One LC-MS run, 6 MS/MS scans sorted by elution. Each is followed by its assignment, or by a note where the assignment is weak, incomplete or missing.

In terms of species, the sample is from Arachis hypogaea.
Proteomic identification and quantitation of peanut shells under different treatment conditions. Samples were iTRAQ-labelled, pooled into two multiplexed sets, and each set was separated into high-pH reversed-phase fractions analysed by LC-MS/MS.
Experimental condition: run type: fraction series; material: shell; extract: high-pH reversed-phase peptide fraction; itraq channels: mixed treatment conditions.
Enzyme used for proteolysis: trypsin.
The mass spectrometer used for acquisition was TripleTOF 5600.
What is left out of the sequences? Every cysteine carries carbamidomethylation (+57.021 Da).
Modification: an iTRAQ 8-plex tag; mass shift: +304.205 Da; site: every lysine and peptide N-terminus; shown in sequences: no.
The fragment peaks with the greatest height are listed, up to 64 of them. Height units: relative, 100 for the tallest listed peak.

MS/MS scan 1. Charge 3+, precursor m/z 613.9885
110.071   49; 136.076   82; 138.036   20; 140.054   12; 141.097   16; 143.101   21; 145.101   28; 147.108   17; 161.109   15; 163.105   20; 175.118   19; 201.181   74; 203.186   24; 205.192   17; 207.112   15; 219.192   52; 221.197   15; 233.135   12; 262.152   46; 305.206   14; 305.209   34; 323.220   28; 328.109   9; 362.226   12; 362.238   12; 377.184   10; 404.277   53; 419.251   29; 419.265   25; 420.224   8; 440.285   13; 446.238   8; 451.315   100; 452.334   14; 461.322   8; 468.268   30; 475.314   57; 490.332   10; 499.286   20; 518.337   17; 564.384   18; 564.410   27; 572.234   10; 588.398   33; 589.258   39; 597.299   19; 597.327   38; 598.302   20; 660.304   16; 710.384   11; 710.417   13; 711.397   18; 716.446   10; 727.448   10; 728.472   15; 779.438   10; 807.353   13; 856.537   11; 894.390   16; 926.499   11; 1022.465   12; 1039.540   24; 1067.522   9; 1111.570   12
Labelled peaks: 175.118 is y1 +R, 262.152 is y2 +S, 377.184 is y3 +D, 589.258 is y5 +PD, 660.304 is y6 +A, 807.353 is y7 +F, 894.390 is y8 +S, 1022.465 is y10 +GA, 404.277 is b1 +V, 475.314 is b2 +A, 588.398 is b3 +L, 716.446 is b4 +Q, 572.234 is y5-NH3, 328.109 is internal PDD, 305.209 is tag ion
Leading candidate: VALQTGASFAPDDSR isolated at M+1
Chance of being right: 0.99
Theoretical neutral mass: 1837.9477 Da | Explained intensity: 25% | Backbone bonds with an ion: 12 of 14 | Neutral mass: 1838.944 Da (M+1 peak)

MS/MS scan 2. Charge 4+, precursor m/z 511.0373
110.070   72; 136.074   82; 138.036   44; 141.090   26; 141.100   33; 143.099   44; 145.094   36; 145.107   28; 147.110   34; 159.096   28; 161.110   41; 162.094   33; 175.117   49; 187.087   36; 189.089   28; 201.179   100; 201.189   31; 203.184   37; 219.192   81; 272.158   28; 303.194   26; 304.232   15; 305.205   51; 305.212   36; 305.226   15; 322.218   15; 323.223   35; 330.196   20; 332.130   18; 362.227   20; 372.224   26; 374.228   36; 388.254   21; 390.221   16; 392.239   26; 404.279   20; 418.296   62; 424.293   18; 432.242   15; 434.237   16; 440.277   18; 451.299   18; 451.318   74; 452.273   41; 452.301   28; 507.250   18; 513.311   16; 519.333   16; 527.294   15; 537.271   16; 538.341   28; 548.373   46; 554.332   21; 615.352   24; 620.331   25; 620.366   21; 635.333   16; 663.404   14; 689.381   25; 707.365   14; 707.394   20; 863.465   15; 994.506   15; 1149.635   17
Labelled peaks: 451.318 is y1 +K, 548.373 is y2 +P, 663.404 is y3 +D, 418.296 is b1 +L, 620.366 is b3 +SD, 707.394 is b4 +S, 689.381 is b4-H2O, 305.212 is tag ion
Leading candidate: LSDSVSGLTN(+0.98)VDPK
Chance of being right: 0.65
Neutral mass: 2040.120 Da

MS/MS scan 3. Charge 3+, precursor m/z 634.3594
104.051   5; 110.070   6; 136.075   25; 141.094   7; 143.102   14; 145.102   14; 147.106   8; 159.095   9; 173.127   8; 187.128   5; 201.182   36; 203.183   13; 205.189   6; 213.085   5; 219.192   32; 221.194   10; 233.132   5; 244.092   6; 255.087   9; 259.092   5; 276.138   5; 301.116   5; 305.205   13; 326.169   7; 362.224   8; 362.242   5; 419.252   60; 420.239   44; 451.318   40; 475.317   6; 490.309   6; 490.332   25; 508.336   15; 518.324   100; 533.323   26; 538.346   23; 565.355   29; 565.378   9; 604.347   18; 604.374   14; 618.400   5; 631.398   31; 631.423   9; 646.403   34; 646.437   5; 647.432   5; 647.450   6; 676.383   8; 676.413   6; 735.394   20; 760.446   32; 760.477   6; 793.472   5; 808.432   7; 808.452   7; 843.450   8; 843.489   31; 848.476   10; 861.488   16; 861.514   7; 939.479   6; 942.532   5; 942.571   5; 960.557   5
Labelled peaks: 451.318 is y1 +K, 508.336 is y2 +G, 565.355 is y3 +G, 808.452 is y5 +DQ, 939.479 is y6 +M, 419.252 is b1 +N, 518.324 is b2 +V, 631.398 is b3 +I, 760.446 is b4 +E, 861.488 is b5 +T, 960.557 is b6 +V, 676.383 is y4-NH3, 843.489 is b5-H2O, 490.332 is a2, 244.092 is internal DQ, 104.051 is imm M
Leading candidate: NVIETVMDQGGK isolated at M+2
Chance of being right: 0.99
Theoretical neutral mass: 1898.0393 Da | Explained intensity: 43% | Backbone bonds with an ion: 10 of 11 | Neutral mass: 1900.056 Da (M+2 peak)

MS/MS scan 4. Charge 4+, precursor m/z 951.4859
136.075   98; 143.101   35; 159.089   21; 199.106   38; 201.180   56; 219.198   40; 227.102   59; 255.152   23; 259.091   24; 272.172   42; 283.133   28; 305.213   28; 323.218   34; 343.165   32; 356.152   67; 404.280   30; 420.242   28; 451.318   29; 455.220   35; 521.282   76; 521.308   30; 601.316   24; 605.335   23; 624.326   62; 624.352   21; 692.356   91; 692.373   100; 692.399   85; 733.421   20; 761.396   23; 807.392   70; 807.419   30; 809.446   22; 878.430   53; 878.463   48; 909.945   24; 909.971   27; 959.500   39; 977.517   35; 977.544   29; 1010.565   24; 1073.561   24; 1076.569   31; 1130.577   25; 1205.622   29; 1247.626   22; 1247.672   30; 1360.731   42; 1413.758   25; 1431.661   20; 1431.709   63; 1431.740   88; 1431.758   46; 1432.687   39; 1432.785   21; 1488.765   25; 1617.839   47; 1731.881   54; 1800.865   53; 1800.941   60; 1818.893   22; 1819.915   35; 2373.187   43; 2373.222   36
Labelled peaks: 272.172 is y2 +PR, 605.335 is y5 +YGL, 692.373 is y6 +S, 521.282 is b2 +TD, 1247.672 is b9, 624.326 is b9²⁺, 1360.731 is b10 +L, 1431.758 is b11 +A, 1617.839 is b13 +GE, 1731.881 is b14 +N, 1818.893 is b15 +S, 909.971 is b15²⁺, 959.500 is b16²⁺ +V, 1073.561 is b18²⁺ +ID, 1130.577 is b19²⁺ +N, 2373.222 is b20 +L, 878.430 is y16-NH3²⁺, 1413.758 is b11-H2O, 136.075 is imm Y, 305.213 is tag ion
Leading candidate: TDSRPSIAN(+0.98)LAGENSVIDNLPEEVVANSYGLPR
Chance of being right: 0.75
Not ruled out: TDSRPSIANLAGENSVIDNLPEEVVAN(+0.98)SYGLPR - 0.05
Neutral mass: 3801.914 Da

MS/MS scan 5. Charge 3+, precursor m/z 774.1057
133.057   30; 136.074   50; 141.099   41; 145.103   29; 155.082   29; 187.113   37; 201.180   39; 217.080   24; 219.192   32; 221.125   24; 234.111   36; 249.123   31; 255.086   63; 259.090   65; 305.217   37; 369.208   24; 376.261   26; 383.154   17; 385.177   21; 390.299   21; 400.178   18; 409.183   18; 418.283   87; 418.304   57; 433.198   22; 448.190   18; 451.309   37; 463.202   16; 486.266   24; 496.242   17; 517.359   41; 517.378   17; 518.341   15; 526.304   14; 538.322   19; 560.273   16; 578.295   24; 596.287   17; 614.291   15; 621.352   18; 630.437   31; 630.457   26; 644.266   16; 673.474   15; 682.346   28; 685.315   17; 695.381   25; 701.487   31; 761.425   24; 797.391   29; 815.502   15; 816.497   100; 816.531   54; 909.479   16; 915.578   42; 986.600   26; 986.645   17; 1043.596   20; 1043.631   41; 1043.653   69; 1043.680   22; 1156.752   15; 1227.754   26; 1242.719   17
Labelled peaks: 234.111 is y2 +TN, 418.304 is b1 +L, 517.359 is b2 +V, 630.457 is b3 +I, 701.487 is b4 +A, 816.497 is b5 +D, 915.578 is b6 +V, 986.600 is b7 +A, 1043.631 is b8 +G, 1227.754 is b10 +LA, 217.080 is y2-NH3, 390.299 is a1, 400.178 is internal PGTGS
Leading candidate: LVIADVAGLAPGTGSLTVFTN
Chance of being right: 0.99
Theoretical neutral mass: 2319.2993 Da | Error: -1.7 ppm | Explained intensity: 26% | Backbone bonds with an ion: 10 of 20 | Neutral mass: 2319.295 Da

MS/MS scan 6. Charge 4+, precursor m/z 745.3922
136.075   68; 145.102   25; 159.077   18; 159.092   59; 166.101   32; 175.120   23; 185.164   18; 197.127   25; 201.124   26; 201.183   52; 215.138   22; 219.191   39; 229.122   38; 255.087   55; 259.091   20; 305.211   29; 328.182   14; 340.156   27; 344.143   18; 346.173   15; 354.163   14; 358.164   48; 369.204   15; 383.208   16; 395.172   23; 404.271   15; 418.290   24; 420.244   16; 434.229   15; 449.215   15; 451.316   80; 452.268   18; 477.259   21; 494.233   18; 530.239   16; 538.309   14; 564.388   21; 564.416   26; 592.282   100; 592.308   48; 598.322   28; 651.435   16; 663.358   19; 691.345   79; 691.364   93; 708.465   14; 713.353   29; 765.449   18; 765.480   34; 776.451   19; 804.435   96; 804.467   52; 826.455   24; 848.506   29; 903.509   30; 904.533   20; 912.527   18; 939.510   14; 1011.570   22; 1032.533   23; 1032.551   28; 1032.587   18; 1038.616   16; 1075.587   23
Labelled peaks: 451.316 is y1 +K, 651.435 is y3 +SL, 708.465 is y4 +G, 765.480 is y5 +G, 912.527 is y6 +M(+15.99), 1075.587 is y7 +Y, 477.259 is b2 +GD, 592.282 is b3 +D, 691.364 is b4 +V, 804.435 is b5 +I, 903.509 is b6 +V, 1032.551 is b7 +E, 663.358 is a4, 776.451 is a5, 358.164 is internal ELD, 136.075 is imm Y, 305.211 is tag ion
Leading candidate: GDDVIVELDATLEDLYM(+15.99)GGSLK isolated at M+1
Chance of being right: 0.99
Theoretical neutral mass: 2976.5463 Da | Explained intensity: 38% | Backbone bonds with an ion: 12 of 21 | Neutral mass: 2977.540 Da (M+1 peak)